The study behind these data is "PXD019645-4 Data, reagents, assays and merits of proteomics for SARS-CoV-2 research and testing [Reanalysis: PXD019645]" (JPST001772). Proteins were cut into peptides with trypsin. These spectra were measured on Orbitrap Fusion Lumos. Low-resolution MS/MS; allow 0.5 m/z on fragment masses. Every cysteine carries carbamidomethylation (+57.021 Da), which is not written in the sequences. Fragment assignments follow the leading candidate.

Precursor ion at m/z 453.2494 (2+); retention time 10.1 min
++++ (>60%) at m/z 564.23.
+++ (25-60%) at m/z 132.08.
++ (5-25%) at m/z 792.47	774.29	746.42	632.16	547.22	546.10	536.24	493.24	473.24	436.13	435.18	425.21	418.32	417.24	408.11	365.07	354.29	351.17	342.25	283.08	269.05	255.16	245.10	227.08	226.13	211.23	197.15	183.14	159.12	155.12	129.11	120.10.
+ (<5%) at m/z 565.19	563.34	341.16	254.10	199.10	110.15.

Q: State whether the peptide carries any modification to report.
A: No modification to report.

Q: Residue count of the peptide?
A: 8 residues in total.

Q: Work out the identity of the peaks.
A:
y1	132.08
y2	245.10
y3	342.25
b3	436.13
b4	493.24
b5	564.23
b7	774.29
a3	408.11
a5	536.24
immonium F	120.10
b5 13C	565.19

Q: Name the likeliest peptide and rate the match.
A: KCFGAPLI
Reliability: almost certain, 99%

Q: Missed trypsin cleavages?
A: The number of missed sites is 1: after K1.

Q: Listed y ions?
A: y1, y2 and y3.

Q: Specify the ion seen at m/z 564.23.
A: For m/z 564.23, the assignment is b5: the first 5 residues (KCFGA), charge 1+.

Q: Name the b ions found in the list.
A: b3, b4, b5 and b7.